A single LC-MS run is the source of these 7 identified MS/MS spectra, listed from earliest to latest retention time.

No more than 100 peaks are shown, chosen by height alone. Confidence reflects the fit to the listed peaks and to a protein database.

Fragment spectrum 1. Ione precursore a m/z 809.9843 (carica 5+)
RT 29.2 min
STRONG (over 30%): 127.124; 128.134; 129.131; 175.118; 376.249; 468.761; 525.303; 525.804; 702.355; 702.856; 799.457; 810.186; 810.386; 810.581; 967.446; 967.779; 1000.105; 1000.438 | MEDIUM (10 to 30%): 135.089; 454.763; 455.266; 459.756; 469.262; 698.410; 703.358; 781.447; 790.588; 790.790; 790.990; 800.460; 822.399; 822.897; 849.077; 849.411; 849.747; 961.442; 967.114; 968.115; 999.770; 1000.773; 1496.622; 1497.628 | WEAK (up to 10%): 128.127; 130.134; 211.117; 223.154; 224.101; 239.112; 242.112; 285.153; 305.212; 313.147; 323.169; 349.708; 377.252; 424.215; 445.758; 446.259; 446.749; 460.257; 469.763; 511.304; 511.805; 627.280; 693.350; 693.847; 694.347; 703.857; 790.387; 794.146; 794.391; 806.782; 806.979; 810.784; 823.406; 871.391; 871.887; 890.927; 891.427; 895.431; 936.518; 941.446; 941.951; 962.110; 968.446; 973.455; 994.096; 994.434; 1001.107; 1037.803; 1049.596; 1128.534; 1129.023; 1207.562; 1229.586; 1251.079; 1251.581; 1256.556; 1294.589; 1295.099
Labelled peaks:
  175.118 y1
  895.431 y9
  702.355 y14(2+)
  871.391 y18(2+)
  999.770 y33(3+)
  376.249 b1
  698.410 b4
  799.457 b5
  936.518 b6
  468.761 b6(2+)
  1049.596 b7
  525.303 b7(2+)
  693.350 y14-H2O(2+)
  822.399 y18-H3PO4(2+)
  890.927 y19-H3PO4(2+)
  941.446 y20-H3PO4(2+)
  781.447 b5-H2O
  459.756 b6-H2O(2+)
  1229.586 b25-H2O(2+)
  790.387 parent-H3PO4(5+)
  211.117 int TH-CO
  224.101 int PSG-H2O
  239.112 int TH
  242.112 int PSG
  313.147 int PSGA
  323.169 int PPQ
  424.215 int PPQT
  305.212 cleaved tag
  127.124 tag reporter
  128.127 tag reporter
  128.134 tag reporter
  129.131 tag reporter
  130.134 tag reporter
  377.252 b1 13C
  460.257 b6-H2O(2+) 13C
  469.262 b6(2+) 13C
  469.763 b6(2+) 13C2
  525.804 b7(2+) 13C
  693.847 y14-H2O(2+) 13C
  694.347 y14-H2O(2+) 13C2
  702.856 y14(2+) 13C
  703.358 y14(2+) 13C2
  703.857 y14(2+) 13C3
  790.588 parent-H3PO4(5+) 13C
  790.790 parent-H3PO4(5+) 13C2
  790.990 parent-H3PO4(5+) 13C3
  800.460 b5 13C
  822.897 y18-H3PO4(2+) 13C
  871.887 y18(2+) 13C
  891.427 y19-H3PO4(2+) 13C
  941.951 y20-H3PO4(2+) 13C
Proposed sequence: (tmtpro)-APPQTHLPSGASSGTGSASATHGGGS(ph)PPGTRGPGASVHDR, fairly confident, 95%
Mods: a TMTpro tag on the N-terminus and phosphorylation on S26
Neutral mass: 4044.885 Da
Residues the ladder does not order: P2-Q4, P8-H22, G23-S26, P27-R31, G32-D39

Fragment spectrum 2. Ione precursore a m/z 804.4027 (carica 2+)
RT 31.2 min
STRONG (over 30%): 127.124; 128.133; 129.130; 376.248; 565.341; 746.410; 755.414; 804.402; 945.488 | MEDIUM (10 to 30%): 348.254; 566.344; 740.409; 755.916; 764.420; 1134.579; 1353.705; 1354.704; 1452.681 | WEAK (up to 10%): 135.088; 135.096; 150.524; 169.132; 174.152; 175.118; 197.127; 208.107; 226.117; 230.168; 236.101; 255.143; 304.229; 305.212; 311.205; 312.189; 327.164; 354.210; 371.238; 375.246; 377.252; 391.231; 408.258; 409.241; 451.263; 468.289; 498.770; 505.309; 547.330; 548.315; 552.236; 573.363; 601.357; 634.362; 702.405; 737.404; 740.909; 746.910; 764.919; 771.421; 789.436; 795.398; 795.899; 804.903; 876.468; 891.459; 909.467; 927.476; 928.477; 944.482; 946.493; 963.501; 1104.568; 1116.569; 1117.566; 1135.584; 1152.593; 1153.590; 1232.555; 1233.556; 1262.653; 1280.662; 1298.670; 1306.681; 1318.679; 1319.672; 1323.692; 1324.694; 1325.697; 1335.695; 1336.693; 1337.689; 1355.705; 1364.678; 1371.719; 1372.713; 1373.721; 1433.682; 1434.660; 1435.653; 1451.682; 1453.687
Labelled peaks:
  175.118 y1
  371.238 y3
  468.289 y4
  565.341 y5
  1232.555 y11
  376.248 b1
  601.357 b3
  702.405 b4
  789.436 b5
  876.468 b6
  1433.682 b11
  354.210 y3-NH3
  451.263 y4-NH3
  548.315 y5-NH3
  634.362 y6-H3PO4
  909.467 y9-H3PO4
  1134.579 y11-H3PO4
  771.421 b5-H2O
  945.488 b7-H3PO4
  348.254 a1
  573.363 a3
  755.414 parent-H3PO4(2+)
  795.398 parent-H2O(2+)
  804.402 parent(2+)
  169.132 int PV-CO
  197.127 int PV
  226.117 int PQ
  327.164 int PQT
  391.231 int PPPV
  305.212 cleaved tag
  127.124 tag reporter
  128.133 tag reporter
  129.130 tag reporter
  377.252 b1 13C
  566.344 y5 13C
  755.916 parent-H3PO4(2+) 13C
  795.899 parent-H2O(2+) 13C
  804.903 parent(2+) 13C
  946.493 b7-H3PO4 13C
  1135.584 y11-H3PO4 13C
  1233.556 y11 13C
Proposed sequence: (tmtpro)-APQTSSS(ph)PPPVR, confident, 98%
Mods: a TMTpro tag on the N-terminus and phosphorylation on S7
Neutral mass: 1606.791 Da
Residues the ladder does not order: P2-Q3, P10-V11

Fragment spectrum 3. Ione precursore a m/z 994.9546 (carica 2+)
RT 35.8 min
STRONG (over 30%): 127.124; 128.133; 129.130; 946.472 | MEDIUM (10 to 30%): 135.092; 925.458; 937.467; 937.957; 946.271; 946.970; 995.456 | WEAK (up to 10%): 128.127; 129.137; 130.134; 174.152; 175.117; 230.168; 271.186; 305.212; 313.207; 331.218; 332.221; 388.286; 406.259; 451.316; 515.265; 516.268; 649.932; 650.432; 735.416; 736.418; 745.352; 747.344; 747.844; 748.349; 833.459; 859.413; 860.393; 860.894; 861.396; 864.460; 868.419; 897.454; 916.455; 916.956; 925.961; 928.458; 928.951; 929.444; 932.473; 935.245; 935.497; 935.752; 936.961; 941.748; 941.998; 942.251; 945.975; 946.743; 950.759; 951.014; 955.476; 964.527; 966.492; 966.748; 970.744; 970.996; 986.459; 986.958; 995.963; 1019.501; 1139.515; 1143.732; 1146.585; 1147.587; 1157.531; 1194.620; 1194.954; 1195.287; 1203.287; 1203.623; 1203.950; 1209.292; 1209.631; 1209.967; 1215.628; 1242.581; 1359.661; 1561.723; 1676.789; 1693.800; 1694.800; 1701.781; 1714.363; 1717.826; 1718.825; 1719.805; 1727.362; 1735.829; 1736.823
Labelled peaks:
  175.117 y1
  331.218 y2
  745.352 y6
  406.259 b1
  735.416 b4
  864.460 b5
  313.207 y2-H2O
  515.265 y4-H2O
  1146.585 b8-H3PO4
  945.975 parent-H3PO4(2+)
  305.212 cleaved tag
  127.124 tag reporter
  128.127 tag reporter
  128.133 tag reporter
  129.130 tag reporter
  129.137 tag reporter
  130.134 tag reporter
  332.221 y2 13C
  516.268 y4-H2O 13C
  736.418 b4 13C
Proposed sequence: (tmtpro)-TLTDEVNS(ph)PDSDRR, fairly confident, 85%; alternatively anything else, doubtful, 15%
Mods: a TMTpro tag on the N-terminus and phosphorylation on S8
Neutral mass: 1987.895 Da
Residues the ladder does not order: L2-D4, V6-S8, P9-D12

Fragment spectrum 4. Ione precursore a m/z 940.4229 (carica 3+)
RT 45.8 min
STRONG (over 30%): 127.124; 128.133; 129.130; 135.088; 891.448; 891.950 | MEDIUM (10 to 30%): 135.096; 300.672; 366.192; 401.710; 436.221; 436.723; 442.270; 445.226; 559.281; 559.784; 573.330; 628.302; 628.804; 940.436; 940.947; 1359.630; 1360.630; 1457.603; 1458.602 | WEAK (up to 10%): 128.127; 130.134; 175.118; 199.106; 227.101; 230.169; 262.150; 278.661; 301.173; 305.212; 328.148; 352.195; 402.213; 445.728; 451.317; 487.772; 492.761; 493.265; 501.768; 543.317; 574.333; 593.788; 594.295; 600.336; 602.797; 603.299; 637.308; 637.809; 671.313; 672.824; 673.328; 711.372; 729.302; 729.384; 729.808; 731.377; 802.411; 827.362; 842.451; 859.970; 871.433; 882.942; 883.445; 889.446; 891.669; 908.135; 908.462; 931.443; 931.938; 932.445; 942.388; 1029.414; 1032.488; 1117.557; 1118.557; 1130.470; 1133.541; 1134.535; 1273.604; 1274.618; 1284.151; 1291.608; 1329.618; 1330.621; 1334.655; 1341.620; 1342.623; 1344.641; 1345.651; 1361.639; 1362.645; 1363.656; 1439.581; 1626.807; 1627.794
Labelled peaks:
  175.118 y1
  262.150 y2
  573.330 y5
  827.362 y7
  942.388 y8
  1029.414 y9
  1130.470 y10
  1457.603 y13
  729.302 y13(2+)
  442.270 b1
  543.317 b2
  600.336 b3
  300.672 b3(2+)
  731.377 b4
  366.192 b4(2+)
  802.411 b5
  401.710 b5(2+)
  889.446 b6
  445.226 b6(2+)
  501.768 b7(2+)
  1117.557 b8
  559.281 b8(2+)
  602.797 b9(2+)
  1291.608 b10
  1362.645 b11
  729.384 y7-H3PO4
  931.443 y9-H3PO4
  1032.488 y10-H3PO4
  1133.541 y11-H3PO4
  1359.630 y13-H3PO4
  1439.581 y13-H2O
  871.433 b6-H2O
  436.221 b6-H2O(2+)
  492.761 b7-H2O(2+)
  593.788 b9-H2O(2+)
  1273.604 b10-H2O
  637.308 b10-H2O(2+)
  1344.641 b11-H2O
  672.824 b11-H2O(2+)
  1334.655 a11
  199.106 int PT
  227.101 int PE
  328.148 int PET
  305.212 cleaved tag
  127.124 tag reporter
  128.127 tag reporter
  128.133 tag reporter
  129.130 tag reporter
  130.134 tag reporter
  301.173 b3(2+) 13C
  402.213 b5(2+) 13C
  436.723 b6-H2O(2+) 13C
  445.728 b6(2+) 13C
  493.265 b7-H2O(2+) 13C
  559.784 b8(2+) 13C
  574.333 y5 13C
  594.295 b9-H2O(2+) 13C
  603.299 b9(2+) 13C
  637.809 b10-H2O(2+) 13C
  673.328 b11-H2O(2+) 13C
  729.808 y13(2+) 13C
  932.445 y9-H3PO4 13C
  1118.557 b8 13C
  1134.535 y11-H3PO4 13C
  1274.618 b10-H2O 13C
  1345.651 b11-H2O 13C
  1360.630 y13-H3PO4 13C
  1361.639 y13-H3PO4 13C2
  1363.656 b11 13C
  1458.602 y13 13C
Proposed sequence: (tmtpro)-HTGMASIDSSAPETTSDSS(ph)PTLSR, fairly confident, 95%
Mods: a TMTpro tag on the N-terminus and phosphorylation on S19
Neutral mass: 2818.247 Da
Residues the ladder does not order: P12-T14, S18-S19, P20-L22

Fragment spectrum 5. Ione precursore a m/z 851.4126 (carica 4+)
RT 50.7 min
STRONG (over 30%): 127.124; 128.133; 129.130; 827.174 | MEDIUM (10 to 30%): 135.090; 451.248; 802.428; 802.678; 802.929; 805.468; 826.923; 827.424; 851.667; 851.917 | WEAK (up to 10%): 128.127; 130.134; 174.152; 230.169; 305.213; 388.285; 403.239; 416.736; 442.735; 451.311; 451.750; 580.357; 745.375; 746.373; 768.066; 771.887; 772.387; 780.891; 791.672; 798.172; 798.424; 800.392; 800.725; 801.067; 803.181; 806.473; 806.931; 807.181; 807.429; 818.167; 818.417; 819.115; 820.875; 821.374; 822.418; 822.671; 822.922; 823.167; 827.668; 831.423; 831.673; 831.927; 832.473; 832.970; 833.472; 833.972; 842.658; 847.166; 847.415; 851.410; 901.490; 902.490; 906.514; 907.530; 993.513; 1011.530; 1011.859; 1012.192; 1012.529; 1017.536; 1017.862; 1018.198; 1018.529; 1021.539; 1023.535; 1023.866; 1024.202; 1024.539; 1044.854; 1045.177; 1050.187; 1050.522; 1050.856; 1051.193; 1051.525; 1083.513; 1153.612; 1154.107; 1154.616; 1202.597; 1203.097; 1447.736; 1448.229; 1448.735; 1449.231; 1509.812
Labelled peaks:
  580.357 y2
  805.468 y4
  403.239 y4(2+)
  906.514 y5
  1021.539 y6
  832.970 y9(2+)
  1202.597 y15(2+)
  832.473 b4
  416.736 b4(2+)
  1153.612 y15-H3PO4(2+)
  901.490 b5-H3PO4
  451.248 b5-H3PO4(2+)
  820.875 b11-H3PO4(2+)
  826.923 parent-H3PO4(4+)
  847.166 parent-NH3(4+)
  851.410 parent(4+)
  305.213 cleaved tag
  127.124 tag reporter
  128.127 tag reporter
  128.133 tag reporter
  129.130 tag reporter
  130.134 tag reporter
  451.750 b5-H3PO4(2+) 13C
  806.473 y4 13C
  821.374 b11-H3PO4(2+) 13C
  827.174 parent-H3PO4(4+) 13C
  827.424 parent-H3PO4(4+) 13C2
  827.668 parent-H3PO4(4+) 13C3
  833.472 y9(2+) 13C
  833.972 y9(2+) 13C2
  847.415 parent-NH3(4+) 13C
  851.667 parent(4+) 13C
  851.917 parent(4+) 13C2
  902.490 b5-H3PO4 13C
  1154.107 y15-H3PO4(2+) 13C
  1154.616 y15-H3PO4(2+) 13C2
  1203.097 y15(2+) 13C
Proposed sequence: (tmtpro)-SRFHS(ph)PSTTWS(ph)PNK(tmtpro)DTPQEK(tmtpro), fairly confident, 85%; alternatively (tmtpro)-SRFHS(ph)PS(ph)TTWSPNK(tmtpro)DTPQEK(tmtpro), doubtful, 10%
The fragments leave the site open.
Mods: a TMTpro tag on the N-terminus, phosphorylation on S5, phosphorylation on S11, a TMTpro tag on K14 and a TMTpro tag on K20
Neutral mass: 3401.621 Da
Residues the ladder does not order: S1-H4, P6-S11, P12-K14, P17-Q18, E19-K20

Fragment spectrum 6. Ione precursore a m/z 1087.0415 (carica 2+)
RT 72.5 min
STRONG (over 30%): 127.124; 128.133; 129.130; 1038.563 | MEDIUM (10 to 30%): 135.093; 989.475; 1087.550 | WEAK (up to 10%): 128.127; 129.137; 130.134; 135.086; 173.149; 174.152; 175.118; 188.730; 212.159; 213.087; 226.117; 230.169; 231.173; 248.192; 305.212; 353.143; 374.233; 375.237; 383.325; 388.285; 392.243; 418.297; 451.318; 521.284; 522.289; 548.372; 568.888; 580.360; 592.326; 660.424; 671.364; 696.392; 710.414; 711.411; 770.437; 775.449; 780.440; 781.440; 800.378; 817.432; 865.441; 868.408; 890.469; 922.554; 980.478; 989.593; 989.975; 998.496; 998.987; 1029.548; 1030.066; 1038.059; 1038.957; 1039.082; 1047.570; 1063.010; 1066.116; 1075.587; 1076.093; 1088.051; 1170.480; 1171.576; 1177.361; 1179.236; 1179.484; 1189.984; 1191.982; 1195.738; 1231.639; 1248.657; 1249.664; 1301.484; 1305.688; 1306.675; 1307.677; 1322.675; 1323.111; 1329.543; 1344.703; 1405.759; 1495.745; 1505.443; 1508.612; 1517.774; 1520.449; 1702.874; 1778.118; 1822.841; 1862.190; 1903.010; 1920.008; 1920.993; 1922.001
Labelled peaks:
  451.318 y1
  580.360 y2
  780.440 y4
  1248.657 y8
  1305.688 y9
  868.408 b5
  1231.639 y8-NH3
  671.364 b4-H3PO4
  770.437 b5-H3PO4
  1495.745 b12-H3PO4
  1038.059 parent-H3PO4(2+)
  305.212 cleaved tag
  127.124 tag reporter
  128.127 tag reporter
  128.133 tag reporter
  129.130 tag reporter
  129.137 tag reporter
  130.134 tag reporter
  781.440 y4 13C
  1249.664 y8 13C
Proposed sequence: (tmtpro)-S(ph)PEAVGPELEAEEK(tmtpro), fairly confident, 90%
Mods: a TMTpro tag on the N-terminus, phosphorylation on S1 and a TMTpro tag on K14
Neutral mass: 2172.068 Da
Residues the ladder does not order: S1-V5, P7-E10, A11-E12

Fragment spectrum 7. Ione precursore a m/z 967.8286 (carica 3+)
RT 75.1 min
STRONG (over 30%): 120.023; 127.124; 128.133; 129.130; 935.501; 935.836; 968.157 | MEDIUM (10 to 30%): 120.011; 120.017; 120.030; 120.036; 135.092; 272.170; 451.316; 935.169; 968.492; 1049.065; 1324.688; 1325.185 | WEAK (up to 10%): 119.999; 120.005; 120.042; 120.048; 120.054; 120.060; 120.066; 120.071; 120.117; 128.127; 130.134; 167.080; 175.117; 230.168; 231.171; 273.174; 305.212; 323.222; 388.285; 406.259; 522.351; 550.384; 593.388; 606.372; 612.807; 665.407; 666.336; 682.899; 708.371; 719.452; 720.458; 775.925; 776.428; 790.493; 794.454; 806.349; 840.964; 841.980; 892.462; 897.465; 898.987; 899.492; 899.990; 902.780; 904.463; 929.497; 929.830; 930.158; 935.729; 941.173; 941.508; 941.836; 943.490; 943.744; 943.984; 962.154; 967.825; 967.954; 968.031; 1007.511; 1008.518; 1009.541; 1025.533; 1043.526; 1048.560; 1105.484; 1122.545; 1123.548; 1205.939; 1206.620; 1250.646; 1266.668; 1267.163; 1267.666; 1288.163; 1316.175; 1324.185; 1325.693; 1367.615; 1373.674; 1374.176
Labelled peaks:
  175.117 y1
  272.170 y2
  806.349 y7
  1105.484 y10
  406.259 b1
  606.372 b3
  719.452 b4
  790.493 b5
  898.987 b12(2+)
  1048.560 b15(2+)
  708.371 y7-H3PO4
  1007.511 y10-H3PO4
  1122.545 y11-H3PO4
  1266.668 b20-H3PO4(2+)
  935.169 parent-H3PO4(3+)
  962.154 parent-NH3(3+)
  967.825 parent(3+)
  305.212 cleaved tag
  127.124 tag reporter
  128.127 tag reporter
  128.133 tag reporter
  129.130 tag reporter
  130.134 tag reporter
  273.174 y2 13C
  720.458 b4 13C
  899.492 b12(2+) 13C
  899.990 b12(2+) 13C2
  935.501 parent-H3PO4(3+) 13C
  935.836 parent-H3PO4(3+) 13C2
  1008.518 y10-H3PO4 13C
  1049.065 b15(2+) 13C
  1123.548 y11-H3PO4 13C
  1267.163 b20-H3PO4(2+) 13C
  1267.666 b20-H3PO4(2+) 13C2
Proposed sequence: (tmtpro)-TSLIAASGK(tmtpro)EDDLGEPQAAS(ph)PR, confident, 99%
Mods: a TMTpro tag on the N-terminus, a TMTpro tag on K9 and phosphorylation on S20
Neutral mass: 2900.464 Da
Residues the ladder does not order: S2-L3, A6-D12, L13-E15, P16-S20

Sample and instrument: Species listed for the study: Homo sapiens and Bos taurus. Recorded for this sample: strain: Expi293; material: cell line tryptic peptides; treatment: pooled quench conditions; extract: phosphopeptide enriched (Zr IMAC); pooled channels: Tris, hydroxylamine, methylamine quench. Proteins were subjected to digestion with trypsin. Spectra from Orbitrap Ascend, fragmentation method HCD.